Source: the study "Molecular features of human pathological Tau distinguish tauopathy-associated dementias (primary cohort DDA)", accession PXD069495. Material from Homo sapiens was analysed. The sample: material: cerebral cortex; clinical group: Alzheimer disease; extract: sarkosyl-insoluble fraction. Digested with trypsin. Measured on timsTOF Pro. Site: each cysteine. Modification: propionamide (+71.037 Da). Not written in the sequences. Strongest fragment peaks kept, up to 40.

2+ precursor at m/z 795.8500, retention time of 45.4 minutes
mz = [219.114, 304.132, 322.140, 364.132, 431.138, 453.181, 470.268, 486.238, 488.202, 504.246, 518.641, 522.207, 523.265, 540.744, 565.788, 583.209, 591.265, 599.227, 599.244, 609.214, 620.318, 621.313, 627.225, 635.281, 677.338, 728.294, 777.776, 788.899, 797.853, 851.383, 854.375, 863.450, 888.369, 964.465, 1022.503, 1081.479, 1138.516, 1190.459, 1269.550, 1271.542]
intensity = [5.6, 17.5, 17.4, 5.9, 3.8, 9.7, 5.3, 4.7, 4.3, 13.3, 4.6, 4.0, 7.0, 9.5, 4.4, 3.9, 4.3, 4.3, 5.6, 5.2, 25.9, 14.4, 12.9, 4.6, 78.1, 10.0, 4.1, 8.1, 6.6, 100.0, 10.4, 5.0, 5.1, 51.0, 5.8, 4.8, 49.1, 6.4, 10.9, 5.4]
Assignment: GTYMCICGPGYQR
Conf.: 0.99
Calculated monoisotopic mass: 1589.6789 Da
Share of listed intensity explained: 70%
Bond coverage: 7 of 12
Protein's organism: Homo sapiens
Termini: one end was not made by the enzyme
Residues whose order the peaks leave open: G1-Y3, G10-R13
Peak assignments: 523.265 -> y4, 620.318 -> y5, 677.338 -> y6, 851.383 -> y7, 964.465 -> y8, 1138.516 -> y9, 1269.550 -> y10, 635.281 -> y10(2+), 322.140 -> b3, 453.181 -> b4, 627.225 -> b5, 304.132 -> b3-H2O, 609.214 -> b5-H2O